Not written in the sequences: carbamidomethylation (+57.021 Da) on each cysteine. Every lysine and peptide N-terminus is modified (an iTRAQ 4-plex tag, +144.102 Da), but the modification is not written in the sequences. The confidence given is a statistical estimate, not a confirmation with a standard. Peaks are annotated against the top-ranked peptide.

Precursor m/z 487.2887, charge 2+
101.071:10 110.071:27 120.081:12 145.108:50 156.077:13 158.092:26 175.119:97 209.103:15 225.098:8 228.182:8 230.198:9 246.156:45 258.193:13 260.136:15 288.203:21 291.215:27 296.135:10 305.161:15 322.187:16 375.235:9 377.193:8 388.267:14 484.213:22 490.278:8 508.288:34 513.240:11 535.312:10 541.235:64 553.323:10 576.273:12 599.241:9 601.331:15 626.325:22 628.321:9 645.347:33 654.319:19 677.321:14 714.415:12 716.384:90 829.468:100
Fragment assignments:
| m/z | ion |
|---|---|
| 110.071 | H immonium |
| 120.081 | F immonium |
| 145.108 | intact tag |
| 158.092 | y1-17 |
| 175.119 | y1 |
| 209.103 | internal AH |
| 225.098 | internal HS |
| 230.198 | a1 |
| 258.193 | b1 |
| 296.135 | internal AHS |
| 305.161 | y2-17 |
| 322.187 | y2 |
| 490.278 | y4-18 |
| 508.288 | y4 |
| 535.312 | b4-18 |
| 553.323 | b4 |
| 628.321 | y5-17 |
| 645.347 | y5 |
| 716.384 | y6 |
Candidate: IAHSVFR
Confidence in the match: confident
Matched intensity: 51% | Backbone bonds with an ion: 6 of 6 | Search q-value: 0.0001 | Source protein: Long-chain fatty acid transport protein 1 (Slc27a1, Q60714) | Precursor neutral mass: 972.563 Da | Residues the ladder does not order: none

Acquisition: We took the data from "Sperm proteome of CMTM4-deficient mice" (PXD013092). The material is from Mus musculus. Recorded for this sample: material: sperm; itraq mix: Cmtm4 knockout and wild type. Peptides were produced with trypsin as the protease. Acquisition instrument: Q Exactive.